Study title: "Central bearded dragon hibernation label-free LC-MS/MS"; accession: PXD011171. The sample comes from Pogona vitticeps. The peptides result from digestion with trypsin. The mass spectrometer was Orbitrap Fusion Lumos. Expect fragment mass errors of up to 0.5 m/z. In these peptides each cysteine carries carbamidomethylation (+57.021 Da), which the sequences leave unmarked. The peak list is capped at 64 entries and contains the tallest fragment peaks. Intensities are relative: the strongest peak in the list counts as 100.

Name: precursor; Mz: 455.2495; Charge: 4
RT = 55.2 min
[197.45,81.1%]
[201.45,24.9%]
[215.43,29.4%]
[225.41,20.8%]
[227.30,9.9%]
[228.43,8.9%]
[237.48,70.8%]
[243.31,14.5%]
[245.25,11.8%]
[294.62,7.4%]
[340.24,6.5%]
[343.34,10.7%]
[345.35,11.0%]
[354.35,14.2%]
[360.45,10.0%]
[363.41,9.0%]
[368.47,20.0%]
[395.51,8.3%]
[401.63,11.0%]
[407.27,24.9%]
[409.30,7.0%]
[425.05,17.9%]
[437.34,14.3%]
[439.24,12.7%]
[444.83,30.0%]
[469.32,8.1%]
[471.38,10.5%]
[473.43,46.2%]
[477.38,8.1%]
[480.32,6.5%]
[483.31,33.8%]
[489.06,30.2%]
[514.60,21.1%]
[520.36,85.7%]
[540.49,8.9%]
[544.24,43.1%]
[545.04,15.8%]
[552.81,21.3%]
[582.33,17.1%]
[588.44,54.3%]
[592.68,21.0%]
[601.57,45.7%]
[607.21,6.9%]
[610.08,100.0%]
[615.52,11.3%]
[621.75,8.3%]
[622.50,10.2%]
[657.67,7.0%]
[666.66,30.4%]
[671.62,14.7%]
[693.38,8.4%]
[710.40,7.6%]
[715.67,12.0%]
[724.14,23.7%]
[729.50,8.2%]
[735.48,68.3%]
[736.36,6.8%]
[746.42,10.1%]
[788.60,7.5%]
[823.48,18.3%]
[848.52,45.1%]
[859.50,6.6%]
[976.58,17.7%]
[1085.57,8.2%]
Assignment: ELEDLNQKLFDLRGK, probability 50% / EIEDLNQKIFDLRGK, probability 50%
Measured neutral mass: 1816.969 Da
Assigned peaks, taking the likeliest candidate: y3 = 360.45 | y4 = 473.43 | y4++ = 237.48 | y5 = 588.44 | y5++ = 294.62 | y6 = 735.48 | y6++ = 368.47 | y7 = 848.52 | y7++ = 425.05 | y8 = 976.58 | y8++ = 489.06 | y9++ = 552.81 | y10++ = 610.08 | y10+++ = 407.27 | y11++ = 666.66 | y11+++ = 444.83 | y12++ = 724.14 | y12+++ = 483.31 | y13++ = 788.60 | b2 = 243.31 | y3-NH3 = 343.34 | y11-H2O++ = 657.67 | b4-H2O = 469.32 | b5-H2O = 582.33 | y6 iso1 = 736.36